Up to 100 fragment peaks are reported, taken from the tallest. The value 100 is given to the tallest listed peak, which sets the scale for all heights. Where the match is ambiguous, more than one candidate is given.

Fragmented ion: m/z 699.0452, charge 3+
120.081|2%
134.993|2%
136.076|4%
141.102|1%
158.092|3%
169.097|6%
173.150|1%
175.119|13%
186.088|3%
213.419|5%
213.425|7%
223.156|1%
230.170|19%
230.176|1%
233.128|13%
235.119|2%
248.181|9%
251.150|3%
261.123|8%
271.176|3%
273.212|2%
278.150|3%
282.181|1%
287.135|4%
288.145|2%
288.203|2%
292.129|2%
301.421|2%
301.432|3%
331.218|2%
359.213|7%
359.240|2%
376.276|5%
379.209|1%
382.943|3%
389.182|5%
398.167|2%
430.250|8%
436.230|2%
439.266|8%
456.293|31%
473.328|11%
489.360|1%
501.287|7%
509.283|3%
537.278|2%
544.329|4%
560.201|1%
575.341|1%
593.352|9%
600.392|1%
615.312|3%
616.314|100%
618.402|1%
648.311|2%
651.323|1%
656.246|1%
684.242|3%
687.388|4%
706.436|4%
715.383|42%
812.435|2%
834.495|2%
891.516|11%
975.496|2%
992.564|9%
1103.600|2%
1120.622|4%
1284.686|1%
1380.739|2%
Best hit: [TMT6plex]-EAADVPYQTGQLHPAIR (99%)
Modified residues: a TMT 6/10/11-plex tag on the N-terminus; Elemental formula: C90[13C]4H148N25[15N]O28; Calculated monoisotopic mass: 2094.1061 Da; Precursor error: +3.7 ppm; Intensity explained: 80%; Bond coverage: 16 of 16; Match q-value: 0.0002; Observed mass: 2094.114 Da; Stretches of unproven order: none
Peak annotations: 616.314 -> b4; 715.383 -> b5; 456.293 -> y4; 230.170 -> whole tag; 175.119 -> y1; 233.128 -> int PY-28; 891.516 -> y8; 593.352 -> y5; 992.564 -> y9; 261.123 -> int PY; 439.266 -> y4-17; 430.250 -> b2; 359.213 -> b1; 501.287 -> b3; 169.097 -> int PA; 389.182 -> int PYQ; 706.436 -> y6; 136.076 -> Y immonium; 1120.622 -> y10; 687.388 -> a5; 287.135 -> int QTG; 186.088 -> int GQ; 271.176 -> y2-17; 158.092 -> y1-17; 251.150 -> int LH; 331.218 -> a1; 235.119 -> int HP; 288.203 -> y2; 975.496 -> b7; 834.495 -> y7; 812.435 -> b6; 436.230 -> int GQLH; 1103.600 -> y10-17; 292.129 -> int YQ; 1380.739 -> y12; 359.240 -> y3; 223.156 -> int LH-28; 379.209 -> int QLH; 141.102 -> int PA-28; 282.181 -> int PAI

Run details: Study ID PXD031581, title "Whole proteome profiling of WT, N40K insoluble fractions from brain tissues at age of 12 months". The biological material was derived from Mus musculus. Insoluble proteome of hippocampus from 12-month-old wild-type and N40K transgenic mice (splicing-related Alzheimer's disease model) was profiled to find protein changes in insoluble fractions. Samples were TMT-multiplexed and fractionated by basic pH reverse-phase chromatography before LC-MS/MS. Experimental condition: run type: fraction series; material: hippocampus; time: 12 months of age; extract: RIPA-insoluble fraction (8 M urea, 2% SDS); tmt mix: wild type and N40K transgenic; fraction: 30. Digestion enzyme: trypsin. The fragmentation method was HCD, and the measurements were made on Q Exactive HF.